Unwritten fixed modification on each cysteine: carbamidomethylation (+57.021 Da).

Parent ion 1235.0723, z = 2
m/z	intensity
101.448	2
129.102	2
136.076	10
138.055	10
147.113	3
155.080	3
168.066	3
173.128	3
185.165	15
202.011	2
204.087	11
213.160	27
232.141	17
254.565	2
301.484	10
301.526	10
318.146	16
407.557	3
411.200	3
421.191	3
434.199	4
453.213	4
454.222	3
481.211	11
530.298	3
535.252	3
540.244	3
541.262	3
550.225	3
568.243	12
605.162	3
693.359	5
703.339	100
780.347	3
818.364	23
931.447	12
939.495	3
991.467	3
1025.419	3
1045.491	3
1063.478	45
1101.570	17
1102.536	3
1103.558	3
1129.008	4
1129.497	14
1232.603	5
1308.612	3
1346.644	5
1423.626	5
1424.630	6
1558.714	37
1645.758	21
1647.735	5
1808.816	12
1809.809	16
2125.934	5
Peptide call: IVMPGYYSPDNMGLLDPATSDGR [very strong, 99%]
Chemical formula: C107H165N27O36S2
Calculated monoisotopic mass: 2468.1352 Da
Precursor error: -2.1 ppm
From protein: Glycerol-3-phosphate dehydrogenase (GPD2, F1NCA2)
Organism: Gallus gallus
Measured neutral mass: 2468.130 Da
Explained peaks: 232.141 (y2), 434.199 (y4), 535.252 (y5), 703.339 (y7), 818.364 (y8), 931.447 (y9), 1101.570 (y11), 1232.603 (y12), 1346.644 (y13), 1558.714 (y15), 1645.758 (y16), 1808.816 (y17), 2125.934 (y20), 1063.478 (y20^2+), 1129.008 (y21^2+), 213.160 (b2), 185.165 (a2), 155.080 (PG internal), 318.146 (PGY internal), 481.211 (PGYY internal), 568.243 (PGYYS internal), 136.076 (immonium Y), 1809.809 (y17 M+1)

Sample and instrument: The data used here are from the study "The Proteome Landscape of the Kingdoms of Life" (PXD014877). The sample: organism: Gallus gallus; fraction: high-pH fraction 7. Proteins were proteolysed with trypsin. Tandem mass spectra were obtained on Q Exactive by means of HCD fragmentation.